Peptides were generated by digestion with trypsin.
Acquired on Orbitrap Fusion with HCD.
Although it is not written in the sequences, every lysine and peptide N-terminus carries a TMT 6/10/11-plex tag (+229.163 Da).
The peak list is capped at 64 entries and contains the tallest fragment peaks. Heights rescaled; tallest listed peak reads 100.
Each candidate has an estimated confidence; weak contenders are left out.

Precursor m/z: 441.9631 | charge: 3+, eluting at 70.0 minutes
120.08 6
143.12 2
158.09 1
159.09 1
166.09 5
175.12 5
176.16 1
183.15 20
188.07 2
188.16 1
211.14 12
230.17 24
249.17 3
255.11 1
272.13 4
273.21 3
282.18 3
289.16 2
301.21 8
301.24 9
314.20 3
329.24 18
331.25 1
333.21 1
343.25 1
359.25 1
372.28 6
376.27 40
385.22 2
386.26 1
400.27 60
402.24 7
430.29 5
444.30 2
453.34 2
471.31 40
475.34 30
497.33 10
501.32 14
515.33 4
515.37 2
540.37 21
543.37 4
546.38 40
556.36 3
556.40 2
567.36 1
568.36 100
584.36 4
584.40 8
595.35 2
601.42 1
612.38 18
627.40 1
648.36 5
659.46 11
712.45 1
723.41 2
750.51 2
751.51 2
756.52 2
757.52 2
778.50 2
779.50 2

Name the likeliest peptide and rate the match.
#1 VAPAPLAVK: high

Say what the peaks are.
183.15 = internal PL-CO, 211.14 = internal PL, 230.17 = whole tag, 282.18 = internal APL, 301.24 = a_1, 329.24 = b_1, 359.25 = y_1-NH3, 372.28 = a_2, 376.27 = y_1, 400.27 = b_2, 475.34 = y_2, 497.33 = b_3, 540.37 = a_4, 546.38 = y_3, 568.36 = b_4, 659.46 = y_4, 750.51 = a_6, 756.52 = y_5, 778.50 = b_6

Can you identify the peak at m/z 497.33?
m/z 497.33: b_3, the first 3 residues (VAP), charge 1+.

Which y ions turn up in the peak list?
y1, y2, y3, y4 and y5.

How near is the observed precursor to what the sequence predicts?
The theoretical value, m/z 441.9637, yields a relative error of -1.3 ppm.